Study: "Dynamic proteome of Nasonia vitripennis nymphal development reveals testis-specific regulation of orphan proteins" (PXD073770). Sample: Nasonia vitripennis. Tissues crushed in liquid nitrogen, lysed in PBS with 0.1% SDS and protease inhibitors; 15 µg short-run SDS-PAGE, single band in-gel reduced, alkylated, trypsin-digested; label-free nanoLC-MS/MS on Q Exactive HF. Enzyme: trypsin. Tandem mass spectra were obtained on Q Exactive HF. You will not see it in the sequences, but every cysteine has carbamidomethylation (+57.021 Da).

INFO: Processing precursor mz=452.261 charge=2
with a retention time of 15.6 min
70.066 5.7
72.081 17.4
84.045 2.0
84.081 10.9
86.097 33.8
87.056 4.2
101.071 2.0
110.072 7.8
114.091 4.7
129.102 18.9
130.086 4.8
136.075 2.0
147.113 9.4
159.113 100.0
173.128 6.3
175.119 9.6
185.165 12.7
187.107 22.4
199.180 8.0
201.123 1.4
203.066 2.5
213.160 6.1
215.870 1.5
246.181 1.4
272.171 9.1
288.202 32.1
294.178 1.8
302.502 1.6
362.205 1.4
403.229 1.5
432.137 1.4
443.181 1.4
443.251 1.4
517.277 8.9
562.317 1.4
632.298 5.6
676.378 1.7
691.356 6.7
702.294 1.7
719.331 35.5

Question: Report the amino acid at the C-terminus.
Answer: Lysine (K)

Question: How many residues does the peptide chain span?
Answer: Residues: 8.

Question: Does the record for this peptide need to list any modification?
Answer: No, none.

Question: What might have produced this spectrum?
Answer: IVETVQSK 99%

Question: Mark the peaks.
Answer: immonium V at 72.081, immonium E-H2O at 84.045, immonium K-NH3 at 84.081, immonium L/I at 86.097, immonium Q at 101.071, y1-H2O at 129.102, y1-NH3 at 130.086, y1 at 147.113, a2 at 185.165, b2 at 213.160, y3 at 362.205, b4 at 443.251, y5 at 562.317, y6 at 691.356

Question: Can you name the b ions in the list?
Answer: b2 and b4.

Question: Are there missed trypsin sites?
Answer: Count: 0.